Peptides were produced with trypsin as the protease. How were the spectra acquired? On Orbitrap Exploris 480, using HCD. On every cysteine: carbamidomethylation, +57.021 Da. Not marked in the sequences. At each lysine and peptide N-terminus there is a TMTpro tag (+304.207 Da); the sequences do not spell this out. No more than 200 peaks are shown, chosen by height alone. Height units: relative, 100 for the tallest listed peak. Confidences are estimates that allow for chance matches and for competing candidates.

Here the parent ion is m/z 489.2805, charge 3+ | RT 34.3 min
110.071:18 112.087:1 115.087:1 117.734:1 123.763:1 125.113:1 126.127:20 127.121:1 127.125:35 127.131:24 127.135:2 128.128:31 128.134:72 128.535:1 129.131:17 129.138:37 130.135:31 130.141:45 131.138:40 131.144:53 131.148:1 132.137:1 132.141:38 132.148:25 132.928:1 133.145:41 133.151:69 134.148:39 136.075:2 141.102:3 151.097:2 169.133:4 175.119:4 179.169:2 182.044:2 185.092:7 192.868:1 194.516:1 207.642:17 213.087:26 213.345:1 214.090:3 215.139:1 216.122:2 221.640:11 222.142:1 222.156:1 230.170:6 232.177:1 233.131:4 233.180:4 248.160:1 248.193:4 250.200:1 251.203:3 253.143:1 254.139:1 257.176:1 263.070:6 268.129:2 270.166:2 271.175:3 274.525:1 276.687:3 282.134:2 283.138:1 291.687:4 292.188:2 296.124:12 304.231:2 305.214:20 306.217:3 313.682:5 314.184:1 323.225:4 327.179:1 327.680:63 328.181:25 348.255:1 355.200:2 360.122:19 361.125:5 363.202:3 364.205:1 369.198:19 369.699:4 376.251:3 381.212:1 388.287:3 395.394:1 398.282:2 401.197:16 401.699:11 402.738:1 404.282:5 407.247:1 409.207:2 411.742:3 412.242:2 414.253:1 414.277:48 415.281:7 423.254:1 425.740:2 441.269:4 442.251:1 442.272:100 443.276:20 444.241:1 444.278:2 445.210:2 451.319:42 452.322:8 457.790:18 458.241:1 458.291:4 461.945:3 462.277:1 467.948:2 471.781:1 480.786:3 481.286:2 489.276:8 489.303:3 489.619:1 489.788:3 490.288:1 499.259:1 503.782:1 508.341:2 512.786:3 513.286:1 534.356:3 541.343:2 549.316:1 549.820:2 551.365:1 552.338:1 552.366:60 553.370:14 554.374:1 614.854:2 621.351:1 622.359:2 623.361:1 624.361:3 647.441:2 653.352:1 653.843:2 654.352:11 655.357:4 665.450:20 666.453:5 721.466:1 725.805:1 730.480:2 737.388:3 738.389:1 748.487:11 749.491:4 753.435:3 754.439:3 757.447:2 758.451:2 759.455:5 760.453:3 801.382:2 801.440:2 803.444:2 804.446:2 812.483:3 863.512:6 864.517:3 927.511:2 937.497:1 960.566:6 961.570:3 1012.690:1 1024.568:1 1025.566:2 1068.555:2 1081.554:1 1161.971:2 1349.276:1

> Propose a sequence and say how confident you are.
{"HPDM[Oxidation]LTK": 0.99}

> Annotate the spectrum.
Imm-H = 110.071 | reporter = 126.127 | reporter = 127.121 | reporter = 127.125 | reporter = 127.131 | reporter = 127.135 | reporter = 128.128 | reporter = 128.134 | reporter = 129.131 | reporter = 129.138 | reporter = 130.135 | reporter = 130.141 | reporter = 131.138 | reporter = 131.144 | reporter = 131.148 | reporter = 132.137 | reporter = 132.141 | reporter = 132.148 | reporter = 133.145 | reporter = 133.151 | reporter = 134.148 | int PD-28 = 185.092 | int PD = 213.087 | int PD iso1 = 214.090 | int LT = 215.139 | b1(2+) = 221.640 | b1(2+) iso1 = 222.142 | int DM[Oxidation] = 263.070 | b2(2+) = 270.166 | y2(2+) = 276.687 | whole tag = 305.214 | whole tag iso1 = 306.217 | b3(2+) = 327.680 | b3(2+) iso1 = 328.181 | int PDM[Oxidation] = 360.122 | int PDM[Oxidation] iso1 = 361.125 | b4(2+) = 401.197 | b4(2+) iso1 = 401.699 | a1 = 414.277 | a1 iso1 = 415.281 | b1 = 442.272 | b1 iso1 = 443.276 | b1 iso2 = 444.278 | y1 = 451.319 | y1 iso1 = 452.322 | precursor-64(3+) = 467.948 | y6-64(2+) = 480.786 | y6-64(2+) iso1 = 481.286 | b6-18(2+) = 499.259 | y6-18(2+) = 503.782 | y6(2+) = 512.786 | y6(2+) iso1 = 513.286 | y2-18 = 534.356 | y2 = 552.366 | y2 iso1 = 553.370 | y2 iso2 = 554.374 | y3-18 = 647.441 | b3 = 654.352 | b3 iso1 = 655.357 | y3 = 665.450 | y3 iso1 = 666.453 | b4-64 = 737.388 | b4-64 iso1 = 738.389 | y4-64 = 748.487 | y4-64 iso1 = 749.491 | b4 = 801.382 | y4 = 812.483 | y5-64 = 863.512 | y5-64 iso1 = 864.517 | y5 = 927.511 | y6-64 = 960.566 | y6-64 iso1 = 961.570 | y6 = 1024.568

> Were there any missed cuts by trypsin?
Zero.

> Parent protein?
Carboxypeptidase B2 (CPB2, Q96IY4), residues 140 to 146.